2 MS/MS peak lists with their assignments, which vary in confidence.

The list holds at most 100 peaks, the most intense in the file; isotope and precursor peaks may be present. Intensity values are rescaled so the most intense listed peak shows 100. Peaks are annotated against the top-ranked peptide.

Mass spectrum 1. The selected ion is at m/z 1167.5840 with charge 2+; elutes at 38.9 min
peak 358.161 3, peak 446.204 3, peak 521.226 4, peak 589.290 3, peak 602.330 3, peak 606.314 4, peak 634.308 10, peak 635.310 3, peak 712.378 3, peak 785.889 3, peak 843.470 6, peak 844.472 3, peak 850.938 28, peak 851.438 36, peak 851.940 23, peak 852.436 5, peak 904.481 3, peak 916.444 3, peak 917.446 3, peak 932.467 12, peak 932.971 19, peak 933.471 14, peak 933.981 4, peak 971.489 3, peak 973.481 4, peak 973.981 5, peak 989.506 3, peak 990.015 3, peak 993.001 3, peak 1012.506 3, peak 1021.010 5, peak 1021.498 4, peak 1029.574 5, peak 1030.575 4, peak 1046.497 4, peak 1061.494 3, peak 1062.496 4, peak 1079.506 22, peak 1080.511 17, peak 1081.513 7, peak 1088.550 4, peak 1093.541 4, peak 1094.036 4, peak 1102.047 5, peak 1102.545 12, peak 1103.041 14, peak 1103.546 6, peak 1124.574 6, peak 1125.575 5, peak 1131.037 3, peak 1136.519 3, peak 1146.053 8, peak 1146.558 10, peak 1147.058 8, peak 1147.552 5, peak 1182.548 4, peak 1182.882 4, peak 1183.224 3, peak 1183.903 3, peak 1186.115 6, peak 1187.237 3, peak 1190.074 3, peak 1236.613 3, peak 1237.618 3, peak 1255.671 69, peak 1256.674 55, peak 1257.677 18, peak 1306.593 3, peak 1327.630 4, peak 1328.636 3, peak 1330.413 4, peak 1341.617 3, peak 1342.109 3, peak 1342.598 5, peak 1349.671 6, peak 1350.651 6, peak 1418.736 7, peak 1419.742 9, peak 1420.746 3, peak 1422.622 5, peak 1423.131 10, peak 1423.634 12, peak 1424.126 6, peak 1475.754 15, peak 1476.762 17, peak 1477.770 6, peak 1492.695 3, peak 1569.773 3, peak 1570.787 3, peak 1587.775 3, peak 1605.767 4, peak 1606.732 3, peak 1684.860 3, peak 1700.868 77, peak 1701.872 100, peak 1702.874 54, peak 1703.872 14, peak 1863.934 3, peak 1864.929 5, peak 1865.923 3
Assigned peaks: 358.161 (b3), 446.204 (internal YPQG), 521.226 (internal DELY), 602.330 (y5), 606.314 (a5), 634.308 (b5), 635.310 (b5 M+1), 843.470 (y7), 844.472 (y7 M+1), 850.938 (y15(2+)), 851.438 (y15(2+) M+1), 851.940 (y15(2+) M+2), 852.436 (y15(2+) M+3), 916.444 (b8), 917.446 (b8 M+1), 932.467 (y16(2+)), 932.971 (y16(2+) M+1), 933.471 (y16(2+) M+2), 933.981 (y16(2+) M+3), 1029.574 (y9), 1030.575 (y9 M+1), 1061.494 (b9-18), 1062.496 (b9-18 M+1), 1079.506 (b9), 1080.511 (b9 M+1), 1081.513 (b9 M+2), 1102.047 (b19(2+)), 1102.545 (y19-17(2+)), 1103.041 (y19-17(2+) M+1), 1103.546 (y19-17(2+) M+2), 1255.671 (y11), 1256.674 (y11 M+1), 1257.677 (y11 M+2), 1418.736 (y12), 1419.742 (y12 M+1), 1420.746 (y12 M+2), 1475.754 (y13), 1476.762 (y13 M+1), 1477.770 (y13 M+2), 1587.775 (b14-17), 1700.868 (y15), 1701.872 (y15 M+1), 1702.874 (y15 M+2), 1703.872 (y15 M+3), 1863.934 (y16), 1864.929 (y16 M+1), 1865.923 (y16 M+2)
Best match: LDELYPQGYPESVIQHLGYL
Conf.: almost certain, 99%
Molecular formula: C109H160N24O33; Source protein: Mesothelin (MSLN, Q13421); Species: Homo sapiens; Residues whose order the peaks leave open: L1-E3, P6-Q7, P10-E11, S12-V13, I14-Q15, H16-Y19

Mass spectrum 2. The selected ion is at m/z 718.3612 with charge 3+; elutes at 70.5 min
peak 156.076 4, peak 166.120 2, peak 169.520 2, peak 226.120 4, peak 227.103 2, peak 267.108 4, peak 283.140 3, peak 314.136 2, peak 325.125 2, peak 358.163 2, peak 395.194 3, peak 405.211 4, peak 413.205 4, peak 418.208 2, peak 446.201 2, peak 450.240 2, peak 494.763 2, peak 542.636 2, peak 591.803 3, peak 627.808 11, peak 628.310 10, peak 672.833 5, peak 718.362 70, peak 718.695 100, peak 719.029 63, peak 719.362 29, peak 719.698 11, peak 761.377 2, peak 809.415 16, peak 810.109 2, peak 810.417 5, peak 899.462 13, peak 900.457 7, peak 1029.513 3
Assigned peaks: 156.076 (y1), 226.120 (internal PQ), 227.103 (internal PE), 267.108 (y2-17), 283.140 (internal PQG), 314.136 (internal PES), 358.163 (internal LDE), 405.211 (y7(2+)), 413.205 (internal PESV), 446.201 (internal YPQG), 450.240 (b7(2+)), 627.808 (y11(2+)), 628.310 (y11(2+) M+1), 672.833 (b11(2+)), 718.362 (precursor(3+)), 718.695 (precursor(3+) M+1), 719.029 (precursor(3+) M+2), 719.362 (precursor(3+) M+3), 809.415 (y7), 810.417 (y7 M+1), 899.462 (b7)
Best match: HKLDELYPQGYPESVIQH
Conf.: about even, 60%

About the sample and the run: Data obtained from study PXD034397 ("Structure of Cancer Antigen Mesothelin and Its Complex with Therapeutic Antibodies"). Species: Homo sapiens. Experimental condition: material: A431/H9 cell-shed mesothelin, purified; strain: A431/H9 (MSLN-transfected A431); extract: affinity purified, trypsin digest. Peptides were generated by digestion with trypsin. Acquired on Orbitrap Fusion.